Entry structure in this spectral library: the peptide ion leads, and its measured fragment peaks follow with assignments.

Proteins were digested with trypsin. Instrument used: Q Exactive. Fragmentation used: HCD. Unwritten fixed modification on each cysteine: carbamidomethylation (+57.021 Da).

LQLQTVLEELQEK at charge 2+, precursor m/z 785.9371
1525.824,89 1329.731,332[y(11)] 1216.644,184[y(10)]
1199.624,106[y(10)-NH3] 1198.639,47[y(10)-H2O] 1088.585,370[y(9)]
987.539,196[y(8)] 976.535,59 888.469,365[y(7)]
813.442,77 795.425,34 775.385,187[y(6)]
763.416,167 754.318,41 720.404,43
646.341,126[y(5)] 599.823,36[y(10)-H2O++] 554.284,36
517.299,126[y(4)] 439.229,35 436.221,38[y(7)-NH3++]
424.262,41 404.215,78[y(3)] 391.161,75
387.188,59[y(3)-NH3] 386.202,49[y(3)-H2O] 372.261,40
372.179,44[LEE internal] 370.210,39[QLQ internal] 355.235,158[b(3)]
353.182,44 343.199,66[LQT internal] 341.220,58
325.188,59[LQT-H2O internal] 311.172,65 296.161,34
284.172,44 276.156,57[y(2)] 258.145,41[y(2)-H2O]
249.160,52 244.093,93 243.158,56
243.133,35[LE internal] 242.150,1000[b(2)] 228.135,91
225.124,211[b(2)-NH3] 216.099,49 214.155,81[a(2)]
213.087,48 208.097,50 201.124,40[TV internal]
200.140,72 197.129,79 183.113,34[TV-H2O internal]
156.077,55 147.113,75[y(1)] 136.076,89
131.118,352 130.087,34[y(1)-NH3] 129.103,75[y(1)-H2O]
120.081,131 110.072,88 102.056,38[imm(E)]
101.072,78[imm(Q)]
Match probability: 0.99

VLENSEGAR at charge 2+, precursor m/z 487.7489
875.423,240[y(8)] 862.420,15 858.396,12[y(8)-NH3]
773.307,14 763.496,13 762.339,1000[y(7)]
745.315,104[y(7)-NH3] 744.328,107[y(7)-H2O] 703.370,11
633.411,15 633.296,378[y(6)] 616.275,40[y(6)-NH3]
590.289,71 519.254,169[y(5)] 438.217,16[y(8)++]
432.220,60[y(4)] 386.207,11 342.204,16[b(3)]
313.113,11 303.177,113[y(3)] 301.506,27
286.152,12[y(3)-NH3] 273.120,14 246.157,16[y(2)]
243.134,52[LE internal] 226.082,14 215.140,67[LE-CO internal]
213.160,242[b(2)] 199.072,10 185.165,709[a(2)]
175.119,63[y(1)] 158.092,10[y(1)-NH3] 102.056,17[imm(E)]
Match probability: 0.98

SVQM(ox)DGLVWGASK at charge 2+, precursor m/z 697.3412
1207.583,108[y(11)] 1190.548,161[y(11)-NH3] 1143.569,58
1127.541,44 1126.555,130 1079.521,318[y(10)]
1015.525,169[y(10)-CH4SO] 987.459,42 932.483,425[y(9)]
922.423,41 859.408,46 829.370,48[b(8)-NH3]
818.443,102 817.455,298[y(8)] 787.362,48
760.863,65 760.429,62[y(7)] 690.994,44
667.346,62 647.353,447[y(6)] 643.279,89
604.290,100[y(11)++] 595.289,687[y(11)-H2O++] 590.807,57
563.286,127 555.290,46 548.284,843[y(5)]
544.208,170 532.244,47 530.269,43[y(5)-H2O]
516.211,133 462.199,47[b(4)] 431.123,291
416.213,71 391.126,65[QM(ox)D internal] 374.101,82
362.204,514[y(4)] 315.169,207[b(3)] 305.181,87[y(3)]
301.489,39 276.102,108[QM(ox) internal] 259.075,99
246.156,207 234.145,274[y(2)] 228.133,40[VQ internal]
216.133,39[y(2)-H2O] 214.862,42 204.134,56
201.123,55 195.076,89 187.108,344[b(2)]
175.119,107 173.128,115 159.113,1000[a(2)]
159.091,42[imm(W)] 147.113,153[y(1)] 141.102,57
136.076,71 130.086,68[y(1)-NH3] 129.103,150[y(1)-H2O]
120.081,66 114.091,26 110.072,204
101.071,320[imm(Q)]
Match probability: 0.99

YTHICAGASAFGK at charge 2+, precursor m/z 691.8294
1234.534,63 1193.541,115 1181.532,103
1179.521,70[b(11)] 1119.522,119 1118.538,176[y(11)]
1032.459,135[b(10)] 1014.445,150[b(10)-H2O] 1006.415,222
1005.417,106 988.402,82 981.482,641[y(10)]
977.456,136 965.464,129 961.421,104[b(9)]
943.403,83[b(9)-H2O] 922.459,69 877.371,322
876.373,184 874.385,89[b(8)] 868.399,1000[y(9)]
851.383,77 850.416,99 803.338,64
749.383,63 746.328,76[b(6)] 708.367,287[y(8)]
682.824,76[prec-H2O++] 675.290,86[b(5)] 652.299,72
637.335,202[y(7)] 610.299,229[y(12)++] 559.776,899[y(11)++]
515.261,188[b(4)] 509.272,143[y(5)] 487.265,97[a(4)]
422.241,142[y(4)] 402.178,904[b(3)] 384.168,296[b(3)-H2O]
376.185,87 366.157,70 358.150,143
351.203,401[y(3)] 263.104,233 261.156,80
251.151,252[HI internal] 243.134,83 239.115,123[TH internal]
237.124,147[a(2)] 235.107,84 223.156,236[HI-CO internal]
217.082,107 215.139,65 204.135,574[y(2)]
189.087,65 186.124,145[y(2)-H2O] 171.113,165
147.113,230[y(1)] 143.118,272 136.076,105[imm(Y)]
130.087,135[y(1)-NH3] 129.102,269[y(1)-H2O] 120.081,485[imm(F)]
110.072,601[imm(H)]
Match probability: 0.99